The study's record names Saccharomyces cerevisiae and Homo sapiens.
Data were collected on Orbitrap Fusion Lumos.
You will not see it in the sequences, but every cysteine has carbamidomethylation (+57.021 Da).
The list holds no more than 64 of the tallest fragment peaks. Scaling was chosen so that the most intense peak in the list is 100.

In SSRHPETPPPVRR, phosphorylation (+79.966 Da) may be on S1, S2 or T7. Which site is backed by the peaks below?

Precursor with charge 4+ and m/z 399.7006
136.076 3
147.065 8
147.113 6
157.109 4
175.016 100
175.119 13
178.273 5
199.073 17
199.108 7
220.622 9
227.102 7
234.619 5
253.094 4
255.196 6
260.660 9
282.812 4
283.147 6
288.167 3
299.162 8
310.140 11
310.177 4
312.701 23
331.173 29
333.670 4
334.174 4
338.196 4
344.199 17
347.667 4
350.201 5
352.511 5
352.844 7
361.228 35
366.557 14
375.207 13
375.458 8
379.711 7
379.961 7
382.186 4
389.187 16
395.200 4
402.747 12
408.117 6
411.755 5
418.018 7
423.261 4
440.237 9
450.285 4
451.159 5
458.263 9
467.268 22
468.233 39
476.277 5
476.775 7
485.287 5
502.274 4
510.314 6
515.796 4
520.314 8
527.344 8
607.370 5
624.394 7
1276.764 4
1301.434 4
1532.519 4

Looking at b5(2+) at 283.147, b3 at 331.173 and b4 at 468.233, the match is with T7, not with S2. Agreement with b5(2+) at 283.147, b3 at 331.173 and b4 at 468.233 is found for T7 but not for S1. Site assignment: T7 (SSRHPET[Phospho]PPPVRR).

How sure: high, 99%
Annotated peaks:
  468.23 b4
  361.23 y6(2+)
  331.17 b3
  312.70 y5(2+)
  467.27 y8-H3PO4(2+)
  389.19 b7-H3PO4(2+)
  175.12 y1
  375.21 p-H3PO4(4+)
  402.75 y7-H3PO4(2+)
  440.24 a4
  375.46 p-H3PO4(4+) M+1
  527.34 y4
  624.39 y5
  510.31 y4-NH3
  408.12 int PET[Phospho]
  283.15 b5(2+)
  234.62 b4(2+)
  607.37 y5-NH3
  515.80 y9-H3PO4(2+)
  157.11 y1-H2O
  450.29 int PPVR
  347.67 b6(2+)
  395.20 p-H2O(4+)